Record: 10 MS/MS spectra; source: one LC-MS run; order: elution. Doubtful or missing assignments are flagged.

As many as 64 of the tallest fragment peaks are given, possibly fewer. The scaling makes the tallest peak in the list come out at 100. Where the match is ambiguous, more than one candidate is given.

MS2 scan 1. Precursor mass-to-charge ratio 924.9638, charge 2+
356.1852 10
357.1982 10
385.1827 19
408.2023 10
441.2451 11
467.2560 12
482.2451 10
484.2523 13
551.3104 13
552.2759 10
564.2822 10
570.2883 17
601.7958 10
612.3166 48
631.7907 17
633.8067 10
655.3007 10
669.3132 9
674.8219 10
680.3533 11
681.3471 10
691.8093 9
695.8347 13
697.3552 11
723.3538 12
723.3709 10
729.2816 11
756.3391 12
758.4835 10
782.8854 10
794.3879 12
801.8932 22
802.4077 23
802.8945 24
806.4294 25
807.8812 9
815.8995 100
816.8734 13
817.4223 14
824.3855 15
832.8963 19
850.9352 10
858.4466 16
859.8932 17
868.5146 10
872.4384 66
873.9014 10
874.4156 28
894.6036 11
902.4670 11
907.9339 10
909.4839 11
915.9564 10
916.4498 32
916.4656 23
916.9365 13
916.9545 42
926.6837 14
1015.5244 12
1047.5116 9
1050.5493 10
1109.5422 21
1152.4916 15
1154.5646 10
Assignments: 484.2523 [y4] | 612.3166 [y5] | 832.8963 [y13 2+] | 441.2451 [b4] | 697.3552 [b6] | 1109.5422 [b9] | 815.8995 [b13 2+] | 872.4384 [b14 2+] | 723.3538 [y6-NH3] | 695.8347 [y11-H2O 2+] | 824.3855 [y13-NH3 2+] | 859.8932 [y14-NH3 2+] | 552.2759 [b5-NH3] | 482.2451 [b8-H2O 2+] | 674.8219 [b11-NH3 2+] | 915.9564 [prec-H2O 2+] | 916.4498 [prec-NH3 2+] | 385.1827 [internal QQQ] | 916.9545 [prec-NH3 2+ 13C]
Possible sequences:
  LAQQQQHFQQQQHLS (99%)
PTMs: none
Cleavage: one end was not made by the enzyme
Order taken from the database: L1-A2, H7-Q9, Q12-H13

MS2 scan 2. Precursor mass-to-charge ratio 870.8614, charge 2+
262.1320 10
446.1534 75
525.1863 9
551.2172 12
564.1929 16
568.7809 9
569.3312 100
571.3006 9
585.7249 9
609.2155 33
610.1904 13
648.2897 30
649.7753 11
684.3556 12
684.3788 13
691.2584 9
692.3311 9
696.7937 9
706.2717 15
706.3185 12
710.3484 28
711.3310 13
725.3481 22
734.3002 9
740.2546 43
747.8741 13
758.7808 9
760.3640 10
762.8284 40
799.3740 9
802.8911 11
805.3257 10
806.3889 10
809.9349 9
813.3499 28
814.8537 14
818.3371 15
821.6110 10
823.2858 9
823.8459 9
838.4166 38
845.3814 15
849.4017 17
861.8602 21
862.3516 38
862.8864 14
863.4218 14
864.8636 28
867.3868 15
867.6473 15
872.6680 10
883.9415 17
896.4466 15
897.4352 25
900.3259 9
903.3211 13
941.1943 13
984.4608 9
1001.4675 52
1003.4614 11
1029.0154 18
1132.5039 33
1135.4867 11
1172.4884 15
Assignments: 710.3484 [y5] | 838.4166 [y6] | 1001.4675 [y7] | 1132.5039 [y8] | 648.2897 [y9 2+] | 762.8284 [y11 2+] | 813.3499 [y12 2+] | 446.1534 [b4] | 609.2155 [b5] | 740.2546 [b6] | 903.3211 [b7] | 692.3311 [y5-H2O] | 696.7937 [y10-H2O 2+] | 861.8602 [prec-H2O 2+] | 862.3516 [prec-NH3 2+]
Possible sequences:
  DTNDYMYQYREDK (55%)
  DTNDYMYQYRDEK (25%)
Different peptides fit this precursor.

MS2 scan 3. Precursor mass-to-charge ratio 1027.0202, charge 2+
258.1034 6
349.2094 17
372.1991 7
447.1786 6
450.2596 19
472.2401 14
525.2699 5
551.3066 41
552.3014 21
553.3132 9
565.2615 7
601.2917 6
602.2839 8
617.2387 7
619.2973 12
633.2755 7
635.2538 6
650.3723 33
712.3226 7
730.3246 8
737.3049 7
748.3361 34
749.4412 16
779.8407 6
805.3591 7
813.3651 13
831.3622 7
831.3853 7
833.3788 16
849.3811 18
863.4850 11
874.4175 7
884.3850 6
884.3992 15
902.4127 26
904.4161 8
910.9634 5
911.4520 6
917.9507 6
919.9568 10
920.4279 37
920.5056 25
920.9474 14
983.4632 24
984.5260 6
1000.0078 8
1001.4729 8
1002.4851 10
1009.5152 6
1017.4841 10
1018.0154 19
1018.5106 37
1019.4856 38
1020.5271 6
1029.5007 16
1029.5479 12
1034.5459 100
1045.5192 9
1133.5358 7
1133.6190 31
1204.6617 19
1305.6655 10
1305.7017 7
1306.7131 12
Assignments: no ion series assigned
Possible sequences: no reliable match

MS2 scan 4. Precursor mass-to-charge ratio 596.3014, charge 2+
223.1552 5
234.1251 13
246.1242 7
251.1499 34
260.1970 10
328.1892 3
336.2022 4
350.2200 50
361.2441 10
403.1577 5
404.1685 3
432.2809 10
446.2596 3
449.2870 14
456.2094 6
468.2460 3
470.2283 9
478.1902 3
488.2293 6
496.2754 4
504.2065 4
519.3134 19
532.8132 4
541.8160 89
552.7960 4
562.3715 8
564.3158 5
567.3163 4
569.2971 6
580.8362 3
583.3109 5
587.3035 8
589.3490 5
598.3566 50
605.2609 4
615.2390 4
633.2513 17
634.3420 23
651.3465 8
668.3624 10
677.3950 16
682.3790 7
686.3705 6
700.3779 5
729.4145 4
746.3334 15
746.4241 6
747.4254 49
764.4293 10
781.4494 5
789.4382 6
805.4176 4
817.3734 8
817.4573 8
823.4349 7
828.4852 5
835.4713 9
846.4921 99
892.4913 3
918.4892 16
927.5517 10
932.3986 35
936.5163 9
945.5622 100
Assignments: no ion series assigned
Possible sequences: no reliable match

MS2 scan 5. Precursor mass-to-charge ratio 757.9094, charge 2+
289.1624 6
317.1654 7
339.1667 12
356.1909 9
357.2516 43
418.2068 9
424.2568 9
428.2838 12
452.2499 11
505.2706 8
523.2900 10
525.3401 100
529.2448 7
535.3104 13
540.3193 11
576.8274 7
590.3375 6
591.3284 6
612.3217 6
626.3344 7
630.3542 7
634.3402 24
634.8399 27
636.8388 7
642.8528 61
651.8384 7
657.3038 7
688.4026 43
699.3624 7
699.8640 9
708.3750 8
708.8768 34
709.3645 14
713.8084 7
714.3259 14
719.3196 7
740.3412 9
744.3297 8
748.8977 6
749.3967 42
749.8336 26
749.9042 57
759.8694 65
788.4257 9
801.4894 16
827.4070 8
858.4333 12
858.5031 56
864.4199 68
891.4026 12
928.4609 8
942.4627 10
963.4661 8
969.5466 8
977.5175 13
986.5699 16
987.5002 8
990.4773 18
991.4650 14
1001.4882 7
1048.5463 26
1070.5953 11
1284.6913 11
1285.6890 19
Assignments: 357.2516 [y3] | 428.2838 [y4] | 525.3401 [y5] | 688.4026 [y6] | 801.4894 [y7] | 858.5031 [y8] | 986.5699 [y9] | 1284.6913 [y12] | 642.8528 [y12 2+] | 708.3750 [y13 2+] | 529.2448 [b5] | 657.3038 [b6] | 714.3259 [b7] | 827.4070 [b8] | 990.4773 [b9] | 969.5466 [y9-NH3] | 1070.5953 [y10-NH3] | 535.3104 [y10-H2O 2+] | 634.3402 [y12-NH3 2+] | 699.3624 [y13-H2O 2+] | 699.8640 [y13-NH3 2+] | 748.8977 [prec-H2O 2+] | 749.3967 [prec-NH3 2+] | 634.8399 [y12-NH3 2+ 13C] | 749.9042 [prec-NH3 2+ 13C]
Possible sequences:
  VMS[Dehydrated]QTQGLYPAPLK (60%)
  VMSQT[Dehydrated]QGLYPAPLK (30%)
Positional isomers that this scan does not fully resolve.

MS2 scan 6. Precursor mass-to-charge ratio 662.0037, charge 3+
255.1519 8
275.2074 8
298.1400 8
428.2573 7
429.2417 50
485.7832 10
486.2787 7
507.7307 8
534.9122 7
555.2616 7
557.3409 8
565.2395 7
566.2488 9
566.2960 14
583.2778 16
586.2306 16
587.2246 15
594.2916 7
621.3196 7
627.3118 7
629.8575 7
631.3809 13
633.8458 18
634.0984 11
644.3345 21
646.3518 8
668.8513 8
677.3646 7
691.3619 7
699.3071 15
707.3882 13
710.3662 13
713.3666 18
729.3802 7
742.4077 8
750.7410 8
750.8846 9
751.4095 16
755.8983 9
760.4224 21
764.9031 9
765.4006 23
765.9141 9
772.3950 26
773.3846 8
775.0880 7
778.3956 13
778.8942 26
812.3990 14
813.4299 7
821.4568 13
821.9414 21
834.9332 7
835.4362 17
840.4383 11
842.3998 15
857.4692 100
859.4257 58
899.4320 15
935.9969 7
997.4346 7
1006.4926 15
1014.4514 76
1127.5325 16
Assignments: 760.4224 [y6] | 857.4692 [y7] | 485.7832 [y8 2+] | 778.3956 [y13 2+] | 834.9332 [y14 2+] | 429.2417 [b4] | 566.2960 [b5] | 713.3666 [b6] | 899.4320 [b8] | 1014.4514 [b9] | 507.7307 [b9 2+] | 1127.5325 [b10] | 742.4077 [y6-H2O] | 840.4383 [y7-NH3] | 627.3118 [y11-H2O 2+] | 298.1400 [b3-H2O] | 555.2616 [b10-H2O 2+]
Possible sequences:
  DSLIHFGEDLPADELK[Carbamidomethyl]K (35%)
  DSLIHFGEDLPAD[Carbamidomethyl]ELKK (20%)
  DSLIHFGEDLPADE[Carbamidomethyl]LKK (15%)
Positional isomers that this scan does not fully resolve.

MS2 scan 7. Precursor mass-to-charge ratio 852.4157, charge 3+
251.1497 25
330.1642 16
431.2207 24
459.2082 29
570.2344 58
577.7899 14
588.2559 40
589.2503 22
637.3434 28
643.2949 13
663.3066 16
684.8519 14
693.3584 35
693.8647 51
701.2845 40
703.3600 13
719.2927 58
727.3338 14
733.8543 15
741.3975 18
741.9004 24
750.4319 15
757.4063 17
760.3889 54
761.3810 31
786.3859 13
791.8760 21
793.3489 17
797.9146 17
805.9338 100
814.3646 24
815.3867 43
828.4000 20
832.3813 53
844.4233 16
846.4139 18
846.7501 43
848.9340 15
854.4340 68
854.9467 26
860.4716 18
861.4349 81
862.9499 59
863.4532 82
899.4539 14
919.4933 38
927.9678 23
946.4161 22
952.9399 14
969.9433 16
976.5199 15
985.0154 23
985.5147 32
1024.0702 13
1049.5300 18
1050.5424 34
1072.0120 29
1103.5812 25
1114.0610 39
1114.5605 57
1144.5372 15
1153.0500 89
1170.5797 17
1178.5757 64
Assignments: no ion series assigned
Possible sequences: no confident match

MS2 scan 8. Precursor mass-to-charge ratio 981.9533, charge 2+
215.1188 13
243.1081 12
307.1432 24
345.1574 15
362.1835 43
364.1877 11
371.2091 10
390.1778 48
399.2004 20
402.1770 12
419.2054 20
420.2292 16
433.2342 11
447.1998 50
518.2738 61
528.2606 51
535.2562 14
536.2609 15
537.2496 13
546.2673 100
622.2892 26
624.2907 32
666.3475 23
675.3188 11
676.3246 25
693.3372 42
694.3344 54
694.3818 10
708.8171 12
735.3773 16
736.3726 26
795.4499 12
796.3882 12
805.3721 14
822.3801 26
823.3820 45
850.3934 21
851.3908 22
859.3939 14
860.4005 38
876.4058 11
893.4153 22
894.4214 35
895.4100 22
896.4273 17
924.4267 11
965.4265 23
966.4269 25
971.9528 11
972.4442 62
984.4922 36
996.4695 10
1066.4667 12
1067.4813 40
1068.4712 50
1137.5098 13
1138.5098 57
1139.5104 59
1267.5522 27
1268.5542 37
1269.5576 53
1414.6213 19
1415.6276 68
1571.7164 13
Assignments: 1068.4712 [y10] | 1139.5104 [y11] | 1415.6276 [y13] | 447.1998 [b3] | 546.2673 [b4] | 675.3188 [b5] | 822.3801 [b6] | 893.4153 [b7] | 1268.5542 [y12-H2O] | 1269.5576 [y12-NH3] | 243.1081 [b2-H2O] | 528.2606 [b4-H2O] | 419.2054 [a3] | 518.2738 [a4] | 971.9528 [prec-H2O 2+] | 972.4442 [prec-NH3 2+] | 676.3246 [b5 13C] | 823.3820 [b6 13C] | 894.4214 [b7 13C]
Possible sequences:
  YPWVEFAESAYDGPTTK as its M+2 isotope (55%)

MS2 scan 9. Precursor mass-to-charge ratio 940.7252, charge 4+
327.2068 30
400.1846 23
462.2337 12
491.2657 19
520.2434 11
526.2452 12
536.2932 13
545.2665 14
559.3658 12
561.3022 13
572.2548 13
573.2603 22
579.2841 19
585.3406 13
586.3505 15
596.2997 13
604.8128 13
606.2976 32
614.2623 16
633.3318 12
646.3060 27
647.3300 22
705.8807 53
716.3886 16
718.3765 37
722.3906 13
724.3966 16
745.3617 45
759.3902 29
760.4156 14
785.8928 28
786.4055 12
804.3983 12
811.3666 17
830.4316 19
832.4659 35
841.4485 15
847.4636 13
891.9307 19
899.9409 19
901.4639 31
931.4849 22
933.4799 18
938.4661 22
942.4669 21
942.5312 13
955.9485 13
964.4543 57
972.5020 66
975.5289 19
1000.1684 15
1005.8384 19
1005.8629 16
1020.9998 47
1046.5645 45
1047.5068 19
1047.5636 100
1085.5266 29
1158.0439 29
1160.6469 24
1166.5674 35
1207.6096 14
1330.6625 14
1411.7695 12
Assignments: 646.3060 [y5] | 759.3902 [y6] | 830.4316 [y7] | 901.4639 [y8] | 972.5020 [y9] | 536.2932 [y10 2+] | 705.8807 [y13 2+] | 785.8928 [y14 2+] | 899.9409 [y16 2+] | 964.4543 [y17 2+] | 1020.9998 [y18 2+] | 1085.5266 [y19 2+] | 400.1846 [b4] | 955.9485 [y17-NH3 2+] | 1158.0439 [y20-H2O 2+] | 585.3406 [internal PLFGLG]
Possible sequences:
  LNDGVIMPLFGLGVYEIENNC[Carbamidomethyl]PQ[Deamidated]LVAAAINHGYR as its M+1 isotope (90%)
PTMs: carbamidomethylation on C21 and deamidation on Q23
Protein: NADP-dependent oxidoreductase domain-containing protein (XAT740_LOCUS21874, A0A814U774)
Order taken from the database: L1-G4, V5-Y15, P22-L24, N30-R34

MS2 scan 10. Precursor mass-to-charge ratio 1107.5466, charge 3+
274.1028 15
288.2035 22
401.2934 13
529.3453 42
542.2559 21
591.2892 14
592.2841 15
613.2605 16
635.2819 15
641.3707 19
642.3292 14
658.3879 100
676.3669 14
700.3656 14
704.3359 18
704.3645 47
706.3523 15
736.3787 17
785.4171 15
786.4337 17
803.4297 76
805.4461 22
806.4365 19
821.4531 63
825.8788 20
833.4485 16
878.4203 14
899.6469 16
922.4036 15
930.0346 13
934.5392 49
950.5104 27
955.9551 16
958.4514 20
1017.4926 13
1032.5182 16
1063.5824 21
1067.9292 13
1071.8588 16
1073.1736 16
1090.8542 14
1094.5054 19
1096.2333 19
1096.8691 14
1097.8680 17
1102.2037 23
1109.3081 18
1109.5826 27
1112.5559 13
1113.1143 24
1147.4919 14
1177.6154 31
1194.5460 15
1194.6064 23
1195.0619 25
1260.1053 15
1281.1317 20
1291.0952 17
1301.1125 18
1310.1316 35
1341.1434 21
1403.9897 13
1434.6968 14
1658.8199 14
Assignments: no ion series assigned
Possible sequences: unassigned

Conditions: Sampled organism(s): Adineta vaga. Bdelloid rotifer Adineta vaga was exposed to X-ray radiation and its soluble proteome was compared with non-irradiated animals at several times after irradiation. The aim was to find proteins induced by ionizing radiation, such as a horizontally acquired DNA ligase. The sample: material: whole animal soluble protein extract. Proteolysis: trypsin. The peptides were measured on timsTOF Pro.